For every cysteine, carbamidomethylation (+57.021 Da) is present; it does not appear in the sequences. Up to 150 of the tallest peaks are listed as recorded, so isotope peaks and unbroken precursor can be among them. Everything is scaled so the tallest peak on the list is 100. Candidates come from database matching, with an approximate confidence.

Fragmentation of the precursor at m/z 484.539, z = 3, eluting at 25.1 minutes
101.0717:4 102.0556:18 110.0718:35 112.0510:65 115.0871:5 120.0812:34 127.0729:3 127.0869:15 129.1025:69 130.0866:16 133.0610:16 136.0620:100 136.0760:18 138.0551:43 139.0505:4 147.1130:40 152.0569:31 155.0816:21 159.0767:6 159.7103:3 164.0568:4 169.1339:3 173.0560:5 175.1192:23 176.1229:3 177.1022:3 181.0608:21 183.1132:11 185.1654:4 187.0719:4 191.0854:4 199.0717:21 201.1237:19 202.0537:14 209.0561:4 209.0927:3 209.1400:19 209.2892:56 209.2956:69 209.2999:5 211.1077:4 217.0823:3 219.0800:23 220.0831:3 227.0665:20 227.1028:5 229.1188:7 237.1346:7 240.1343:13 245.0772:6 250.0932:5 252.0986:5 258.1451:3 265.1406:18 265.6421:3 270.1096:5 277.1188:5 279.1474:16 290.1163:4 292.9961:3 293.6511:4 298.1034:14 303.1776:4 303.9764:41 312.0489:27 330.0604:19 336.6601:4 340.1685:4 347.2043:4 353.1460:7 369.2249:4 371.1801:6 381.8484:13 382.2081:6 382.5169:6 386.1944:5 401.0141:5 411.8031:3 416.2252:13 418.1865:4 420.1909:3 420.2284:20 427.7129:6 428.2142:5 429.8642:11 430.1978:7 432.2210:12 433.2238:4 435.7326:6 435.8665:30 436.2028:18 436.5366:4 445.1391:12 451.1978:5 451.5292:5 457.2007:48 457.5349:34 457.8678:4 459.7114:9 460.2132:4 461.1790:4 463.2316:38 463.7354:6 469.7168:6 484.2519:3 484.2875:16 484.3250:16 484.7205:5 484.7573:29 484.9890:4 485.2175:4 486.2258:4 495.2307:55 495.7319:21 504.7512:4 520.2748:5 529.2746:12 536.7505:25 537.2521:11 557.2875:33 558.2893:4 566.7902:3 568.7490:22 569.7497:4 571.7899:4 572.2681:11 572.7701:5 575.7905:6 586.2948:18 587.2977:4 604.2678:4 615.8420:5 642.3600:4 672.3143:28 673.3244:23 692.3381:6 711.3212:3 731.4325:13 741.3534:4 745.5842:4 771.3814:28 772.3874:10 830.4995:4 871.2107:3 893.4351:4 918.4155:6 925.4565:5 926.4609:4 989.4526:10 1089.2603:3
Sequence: EDAM[Oxidation]AM[Oxidation]VDHCLK
Match probability: 0.99
Other contenders: none in contention
Modified residues: oxidation on M4 and oxidation on M6 | Chemical formula: C57H94N16O22S3 | Matched intensity: 32% | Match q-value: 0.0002 | Measured neutral mass: 1450.595 Da
Assigned peaks:
  129.1025 y1-H2O
  495.2307 y8^2
  147.1130 y1
  463.2316 y8-CH4SO^2
  110.0718 imm H
  557.2875 y4
  672.3143 y5
  771.3814 y6
  536.7505 y9-CH4SO^2
  568.7490 y9^2
  495.7319 y8^2+i
  420.2284 y3
  227.0665 b2-H2O
  102.0556 a1
  279.1474 y4^2
  130.0866 y1-NH3
  298.1034 b3-H2O
  445.1391 b4-H2O
  572.2681 y10-CH4SO^2
  537.2521 y9-CH4SO^2+i
  772.3874 y6+i
  989.4526 y8
  459.7114 y7^2
  427.7129 y7-CH4SO^2
  463.7354 y8-CH4SO^2+i
  918.4155 y7
  245.0772 b2
  386.1944 y6^2
  572.7701 y10-CH4SO^2+i
  428.2142 y7-CH4SO^2+i
  925.4565 y8-CH4SO
  451.1978 y7-NH3^2
  558.2893 y4+i
  604.2678 y10^2
  290.1163 AM[Oxidation]A internal
  486.2258 y8-H2O^2
  460.2132 y7^2+i
  926.4609 y8-CH4SO+i
  336.6601 y5^2
  217.0823 a2

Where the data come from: The sample derives from Mus musculus. Sample details: material: brain hemisphere dissociated cells; genotype: wild type (R6/2 littermate); treatment: UV cross-linked (254 nm); extract: oligo(dT) pull-down of RNA-bound peptides; method: Q Exactive HF, C18 nanoLC, DDA. The enzyme used for digestion was trypsin. MS2 fragmentation method: HCD.